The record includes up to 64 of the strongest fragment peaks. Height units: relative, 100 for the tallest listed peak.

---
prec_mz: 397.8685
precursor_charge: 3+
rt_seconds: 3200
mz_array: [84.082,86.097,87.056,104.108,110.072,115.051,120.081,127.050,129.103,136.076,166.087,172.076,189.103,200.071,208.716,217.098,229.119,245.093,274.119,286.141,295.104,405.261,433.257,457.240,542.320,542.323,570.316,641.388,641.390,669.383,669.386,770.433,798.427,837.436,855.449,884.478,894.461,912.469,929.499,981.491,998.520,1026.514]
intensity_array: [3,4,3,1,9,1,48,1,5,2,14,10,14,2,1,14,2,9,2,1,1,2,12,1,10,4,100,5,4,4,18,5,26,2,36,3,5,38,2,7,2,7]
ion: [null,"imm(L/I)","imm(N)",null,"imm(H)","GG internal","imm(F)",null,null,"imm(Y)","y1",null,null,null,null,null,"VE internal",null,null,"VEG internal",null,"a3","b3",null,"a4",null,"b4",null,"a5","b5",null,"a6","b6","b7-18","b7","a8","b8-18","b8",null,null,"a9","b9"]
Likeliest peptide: RYLHVEGGNF (very strong, 99%)
Modifications: none
Theoretical neutral mass: 1190.5833 Da
Precursor error: +0.3 ppm
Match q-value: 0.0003
Source protein: Recombining binding protein suppressor of hairless (RBPJ, Q06330)
Position in protein: 201-210

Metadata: The sample comes from Homo sapiens. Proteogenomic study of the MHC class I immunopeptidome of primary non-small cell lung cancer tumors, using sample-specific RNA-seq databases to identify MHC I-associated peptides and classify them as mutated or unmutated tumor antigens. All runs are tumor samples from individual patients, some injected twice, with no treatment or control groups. The sample: material: lung tumor tissue; clinical group: non-small cell lung carcinoma; extract: MHC class I immunoprecipitation (W6/32), eluted peptides. The experiment did not involve protease digestion of the sample. Instrument used: orbitrap.